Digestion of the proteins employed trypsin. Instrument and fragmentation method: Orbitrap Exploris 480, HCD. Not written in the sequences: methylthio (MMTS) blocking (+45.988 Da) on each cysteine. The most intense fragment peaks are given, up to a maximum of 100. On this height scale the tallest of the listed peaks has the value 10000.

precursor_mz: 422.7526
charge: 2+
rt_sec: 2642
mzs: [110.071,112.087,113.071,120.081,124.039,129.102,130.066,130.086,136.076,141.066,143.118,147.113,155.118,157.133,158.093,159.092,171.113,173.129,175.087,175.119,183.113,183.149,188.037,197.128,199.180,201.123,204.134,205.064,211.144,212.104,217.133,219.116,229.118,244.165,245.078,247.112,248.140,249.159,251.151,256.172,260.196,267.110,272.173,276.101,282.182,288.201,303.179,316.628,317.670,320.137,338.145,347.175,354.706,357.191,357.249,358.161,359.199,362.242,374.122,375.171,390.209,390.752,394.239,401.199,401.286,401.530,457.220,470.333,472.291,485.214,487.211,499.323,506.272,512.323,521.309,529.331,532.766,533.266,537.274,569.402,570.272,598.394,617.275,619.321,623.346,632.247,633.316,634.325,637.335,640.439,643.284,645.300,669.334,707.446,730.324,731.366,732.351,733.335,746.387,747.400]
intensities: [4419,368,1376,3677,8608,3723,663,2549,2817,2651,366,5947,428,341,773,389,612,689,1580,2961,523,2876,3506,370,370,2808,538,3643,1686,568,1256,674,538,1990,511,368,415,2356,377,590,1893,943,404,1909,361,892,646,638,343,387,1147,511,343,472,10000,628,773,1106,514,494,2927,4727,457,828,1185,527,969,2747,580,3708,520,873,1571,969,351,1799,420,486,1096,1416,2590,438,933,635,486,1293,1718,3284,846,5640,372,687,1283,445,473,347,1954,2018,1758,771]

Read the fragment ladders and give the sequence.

A precursor at m/z 422.7526 with charge 2+ means a neutral mass of 843.491 Da.

y fragments, read from the C-terminus, starting with one water and one proton (19.018):
y1 147.113: +128.095 = K
y2 260.196: +113.083 = L/I
y3 357.249: +97.053 = P
y4 470.333: +113.084 = L/I
y5 569.402: +99.069 = V
y6 640.439: +71.037 = A
Delta (MH+ - last y): 204.06 = a mass that would fit G + M(+15.99)

b series (read from the N-terminus; start 1.007, a proton):
b2 205.064: +204.057 = a mass that would fit G + M(+15.99)
b3 276.101: +71.037 = A
b4 375.171: +99.070 = V

Reading, N- to C-terminus: (204.057 Da)AVLPLK (unresolved stretches are given as masses). L stands for leucine or isoleucine, which have the same mass.

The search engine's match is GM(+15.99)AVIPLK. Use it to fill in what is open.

204.057: GM(+15.99), 204.057 by calculation
Calculated mass 843.489 Da; observed 843.491 Da.

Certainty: secure, 99%
Marked peaks: y1 at 147.113; y2 at 260.196; y3 at 357.249; y4 at 470.333; y5 at 569.402; y6 at 640.439; y7^2 at 394.239; b2 at 205.064; b3 at 276.101; b4 at 375.171; y1-H2O at 129.102; y1-NH3 at 130.086; y7-CH4SO^2 at 362.242; b2-CH4SO at 141.066; b3-CH4SO at 212.104; b6-CH4SO at 521.309; a4 at 347.175; parent-CH4SO^2 at 390.752